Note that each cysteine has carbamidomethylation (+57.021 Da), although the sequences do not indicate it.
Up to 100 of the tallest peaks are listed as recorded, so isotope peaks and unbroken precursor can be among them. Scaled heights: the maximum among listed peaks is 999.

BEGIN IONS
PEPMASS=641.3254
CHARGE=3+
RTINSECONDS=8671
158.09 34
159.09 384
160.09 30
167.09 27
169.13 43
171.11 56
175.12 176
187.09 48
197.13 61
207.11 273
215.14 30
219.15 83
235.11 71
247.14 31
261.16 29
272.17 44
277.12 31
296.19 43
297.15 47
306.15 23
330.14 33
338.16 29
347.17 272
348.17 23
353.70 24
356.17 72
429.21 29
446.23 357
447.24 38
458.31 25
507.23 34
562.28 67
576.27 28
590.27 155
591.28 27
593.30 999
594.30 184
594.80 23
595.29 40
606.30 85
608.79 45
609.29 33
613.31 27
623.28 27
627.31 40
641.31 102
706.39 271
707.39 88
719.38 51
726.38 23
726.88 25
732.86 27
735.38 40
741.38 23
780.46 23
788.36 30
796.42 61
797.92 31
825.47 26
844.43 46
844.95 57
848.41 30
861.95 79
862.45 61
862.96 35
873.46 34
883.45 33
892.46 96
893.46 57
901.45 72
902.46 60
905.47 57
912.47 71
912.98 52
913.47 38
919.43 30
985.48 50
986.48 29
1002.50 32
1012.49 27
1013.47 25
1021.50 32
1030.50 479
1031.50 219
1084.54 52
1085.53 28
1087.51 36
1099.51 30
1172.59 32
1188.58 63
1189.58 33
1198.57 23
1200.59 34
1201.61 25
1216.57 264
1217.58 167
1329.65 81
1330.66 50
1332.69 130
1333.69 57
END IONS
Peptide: SFAFHPTLEWIFVGDR - secure, 99%
Modified residues: none
Chemical formula: C93H128N22O23
Theoretical neutral mass: 1920.9523 Da
Precursor error: +1.1 ppm
Precursor neutral mass: 1920.954 Da
Peptide ends: one end was not made by the enzyme
Order not fixed by the main ion series: S1-F2, P6-T7, G14-D15
Peak identities: 175.12 y1; 347.17 y3; 446.23 y4; 593.30 y5; 297.15 y5^2+; 706.39 y6; 353.70 y6^2+; 892.46 y7; 1021.50 y8; 1332.69 y11; 735.38 y12^2+; 844.43 y14^2+; 235.11 b2; 306.15 b3; 590.27 b5; 788.36 b7; 901.45 b8; 1030.50 b9; 1216.57 b10; 608.79 b10^2+; 1329.65 b11; 158.09 y1-NH3; 330.14 y3-NH3; 429.21 y4-NH3; 576.27 y5-NH3; 726.38 y12-H2O^2+; 726.88 y12-NH3^2+; 883.45 b8-H2O; 1012.49 b9-H2O; 1198.57 b10-H2O; 207.11 a2; 873.46 a8; 1002.50 a9; 1188.58 a10; 197.13 internal-TL-H2O; 215.14 internal-TL; 219.15 internal-FV-CO; 247.14 internal-FV; 261.16 internal-IF; 356.17 internal-AFH; 447.24 internal-WIF; 627.31 internal-PTLEW; 159.09 W immonium; 160.09 W immonium iso1; 348.17 y3 iso1; 591.28 b5 iso1; 594.30 y5 iso1; 609.29 b10^2+ iso1; 707.39 y6 iso1; 893.46 y7 iso1; 902.46 b8 iso1; 1031.50 b9 iso1; 1189.58 a10 iso1; 1217.58 b10 iso1; 1330.66 b11 iso1; 1333.69 y11 iso1

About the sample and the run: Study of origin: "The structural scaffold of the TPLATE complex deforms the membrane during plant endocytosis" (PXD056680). Sample: Arabidopsis thaliana. The study determines the structure and flexibility of the plant TPLATE endocytic complex by integrative structural approaches including crosslinking mass spectrometry. Proteolysis: trypsin.